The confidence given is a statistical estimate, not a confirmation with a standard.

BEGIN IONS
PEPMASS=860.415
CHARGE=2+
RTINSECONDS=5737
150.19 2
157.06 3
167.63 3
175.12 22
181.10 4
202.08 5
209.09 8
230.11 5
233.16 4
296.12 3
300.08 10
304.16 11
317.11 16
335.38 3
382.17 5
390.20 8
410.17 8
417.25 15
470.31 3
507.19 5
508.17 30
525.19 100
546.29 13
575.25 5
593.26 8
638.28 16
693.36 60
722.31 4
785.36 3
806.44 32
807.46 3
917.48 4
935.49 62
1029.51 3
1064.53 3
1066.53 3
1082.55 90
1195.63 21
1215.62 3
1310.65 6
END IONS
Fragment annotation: 175.12 -> y1, 181.10 -> a2, 202.08 -> int(SN), 209.09 -> b2, 296.12 -> b3, 304.16 -> y2, 317.11 -> int(SND), 382.17 -> a4, 390.20 -> int(LFE), 410.17 -> b4, 417.25 -> y3, 507.19 -> b5-18, 508.17 -> b5-17, 525.19 -> b5, 546.29 -> y4, 638.28 -> b6, 693.36 -> y5, 806.44 -> y6, 917.48 -> y7-18, 935.49 -> y7, 1064.53 -> y8-18, 1082.55 -> y8, 1195.63 -> y9, 1310.65 -> y10
Suggested sequence: (pyro)-QPSNDLFEIFEIER (99%)
PTMs: cyclisation to pyroglutamate on the N-terminus | Chemical formula: C78H114N18O26 | Calculated mass: 1718.8152 Da | Matched intensity: 89% | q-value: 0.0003 | From protein: Nephronectin (NPNT, Q6UXI9) | Location: 390-403 | Measured neutral mass: 1718.815 Da | Residues the ladder does not order: Q1-P2

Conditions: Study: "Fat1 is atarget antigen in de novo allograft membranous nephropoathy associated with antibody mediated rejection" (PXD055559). Sampled organism(s): Homo sapiens. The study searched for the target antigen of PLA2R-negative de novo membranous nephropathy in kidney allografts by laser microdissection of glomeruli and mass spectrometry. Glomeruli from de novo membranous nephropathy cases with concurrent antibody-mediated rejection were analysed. Experimental condition: material: kidney allograft glomeruli (laser-microdissected, FFPE). The peptides result from digestion with trypsin. Data acquired on Q Exactive.